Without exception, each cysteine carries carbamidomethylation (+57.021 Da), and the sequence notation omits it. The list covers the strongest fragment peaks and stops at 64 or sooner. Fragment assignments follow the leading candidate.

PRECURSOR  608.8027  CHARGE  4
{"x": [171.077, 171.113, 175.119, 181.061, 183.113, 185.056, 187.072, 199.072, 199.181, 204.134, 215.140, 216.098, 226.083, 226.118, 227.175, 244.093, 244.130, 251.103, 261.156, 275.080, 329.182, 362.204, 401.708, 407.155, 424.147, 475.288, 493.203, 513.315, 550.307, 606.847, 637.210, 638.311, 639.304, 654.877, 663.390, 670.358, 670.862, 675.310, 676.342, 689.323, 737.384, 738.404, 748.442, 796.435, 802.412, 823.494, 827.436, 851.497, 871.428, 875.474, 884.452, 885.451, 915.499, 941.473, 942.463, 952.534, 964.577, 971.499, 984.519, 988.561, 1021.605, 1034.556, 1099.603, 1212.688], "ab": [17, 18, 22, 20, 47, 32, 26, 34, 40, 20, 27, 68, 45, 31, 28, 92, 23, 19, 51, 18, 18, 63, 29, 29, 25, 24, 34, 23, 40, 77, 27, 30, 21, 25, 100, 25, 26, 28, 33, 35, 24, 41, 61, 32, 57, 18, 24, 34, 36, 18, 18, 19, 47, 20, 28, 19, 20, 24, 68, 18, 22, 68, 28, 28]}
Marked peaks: y2 +NK = 261.156, y3 +T = 362.204, y4 +L = 475.288, y7 +PSH = 796.435, y8 +R = 952.534, y9 +F = 1099.603, y9²⁺ = 550.307, y10 +L = 1212.688, y10²⁺ = 606.847, y11²⁺ +I = 663.390, y13²⁺ +GI = 748.442, b2 +NE = 244.093, b3 +Y = 407.155, b5 +DD = 637.210, y2-NH3 = 244.130, y11-NH3²⁺ = 654.877, b2-H2O = 226.083, a2 = 216.098, internal LTN = 329.182
Candidate: NEYDDNGEGIILFRPSHLTNK
Certainty: confident
Lower-ranked matches: nothing close
PTMs: none | Chemical formula: C106H162N30O36 | Monoisotopic mass: 2431.1768 Da | Precursor error: +2.0 ppm | Share of listed intensity explained: 39% | Bond coverage: 12 of 20 | Protein: Protein disulfide-isomerase A3 (PDIA3, P30101) | Location: 194-214 | Stretches of unproven order: N1-E2, N6-E8, G9-I10, P15-H17, N20-K21

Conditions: Species: Homo sapiens. Recorded for this sample: material: colon mucosa biopsy (sigmoid); clinical group: healthy control; method: nanoLC C18, Q Exactive Plus, positive DDA, label-free. Precursors were fragmented using HCD.